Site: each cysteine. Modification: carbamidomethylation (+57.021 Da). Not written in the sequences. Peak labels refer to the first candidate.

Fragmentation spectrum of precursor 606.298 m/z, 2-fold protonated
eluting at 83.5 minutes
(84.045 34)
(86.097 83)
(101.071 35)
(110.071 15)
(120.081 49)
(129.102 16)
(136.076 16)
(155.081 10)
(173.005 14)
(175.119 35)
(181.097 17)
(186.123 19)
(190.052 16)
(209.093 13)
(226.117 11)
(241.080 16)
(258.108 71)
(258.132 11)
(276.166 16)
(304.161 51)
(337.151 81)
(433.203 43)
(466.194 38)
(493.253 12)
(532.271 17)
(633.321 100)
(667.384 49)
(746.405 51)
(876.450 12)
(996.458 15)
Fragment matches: y1 (175.119) | y2 (304.161) | y3 (433.203) | y4 (532.271) | y5 (633.321) | y6 (746.405) | b2 (209.093) | b3 (337.151) | b4 (466.194) | y8-H2O^2 (493.253) | a1 (84.045) | a2 (181.097) | int PQ (226.117) | int QE (258.108) | immonium L/I (86.097) | immonium Q (101.071)
Candidate sequences: {"(pyro)-QPQELTVEER": "99%"}
PTMs: cyclisation to pyroglutamate on the N-terminus | Formula: C51H82N14O20 | Calculated monoisotopic mass: 1210.5830 Da | Bonds covered: 8 of 9 | Order not shown by the fragments: Q1-P2

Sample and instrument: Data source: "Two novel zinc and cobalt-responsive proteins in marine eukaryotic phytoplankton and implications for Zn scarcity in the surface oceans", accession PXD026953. Sample conditions: organism: Thalassiosira pseudonana; strain: CCMP1335; material: whole cells; treatment: zinc added (no cobalt); time: log phase; medium: EDTA-buffered trace metal seawater medium. Protease: trypsin. Acquisition was done on Q Exactive.